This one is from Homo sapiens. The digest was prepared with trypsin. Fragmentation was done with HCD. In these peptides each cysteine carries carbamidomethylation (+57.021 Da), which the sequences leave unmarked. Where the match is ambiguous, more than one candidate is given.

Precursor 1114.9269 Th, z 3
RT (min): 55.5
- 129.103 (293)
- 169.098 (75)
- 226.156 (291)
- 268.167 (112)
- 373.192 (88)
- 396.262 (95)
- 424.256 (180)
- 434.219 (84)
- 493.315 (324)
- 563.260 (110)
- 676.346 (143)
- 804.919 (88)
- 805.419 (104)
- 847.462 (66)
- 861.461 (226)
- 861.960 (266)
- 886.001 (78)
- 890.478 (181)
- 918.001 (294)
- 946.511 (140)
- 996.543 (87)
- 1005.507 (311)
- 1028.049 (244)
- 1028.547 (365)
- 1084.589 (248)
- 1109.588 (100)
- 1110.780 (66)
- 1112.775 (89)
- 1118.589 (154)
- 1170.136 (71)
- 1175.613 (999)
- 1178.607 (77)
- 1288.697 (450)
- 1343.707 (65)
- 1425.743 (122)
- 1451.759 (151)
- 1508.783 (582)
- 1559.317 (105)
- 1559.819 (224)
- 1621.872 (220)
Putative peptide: PKPAVPM(+15.99)KPMSINSNLLGYIGIDTIIEQMR [uncertain, 45%]; PKPAVPMKPM(+15.99)SINSNLLGYIGIDTIIEQMR [uncertain, 45%]
Too few site-determining ions to place the modification firmly.
Protein match: Neuronal-specific septin-3 (SEPTIN3, Q9UH03)
Residues: 23-52
Observed mass: 3341.759 Da
Fragment ions, assuming the first: {"434.22": "y3 +QMR", "563.26": "y4 +E", "676.35": "y5 +I", "890.48": "y7 +TI", "1005.51": "y8 +D", "1118.59": "y9 +I", "1175.61": "y10 +G", "1288.70": "y11 +I", "1451.76": "y12 +Y", "1508.78": "y13 +G", "1621.87": "y14 +L", "1425.74": "y25²⁺", "1559.32": "y28²⁺ +PAV", "226.16": "b2 +PK", "493.32": "b5 +PAV", "804.92": "b15²⁺", "861.46": "b16²⁺ +L", "918.00": "b17²⁺ +L", "946.51": "b18²⁺ +G", "1028.05": "b19²⁺ +Y", "1084.59": "b20²⁺ +I", "169.10": "PA internal", "268.17": "PAV internal", "373.19": "PM(+15.99)K internal", "396.26": "KPAV internal", "805.42": "b15²⁺ isotope", "861.96": "b16²⁺ isotope", "1028.55": "b19²⁺ isotope", "1559.82": "y28²⁺ isotope"}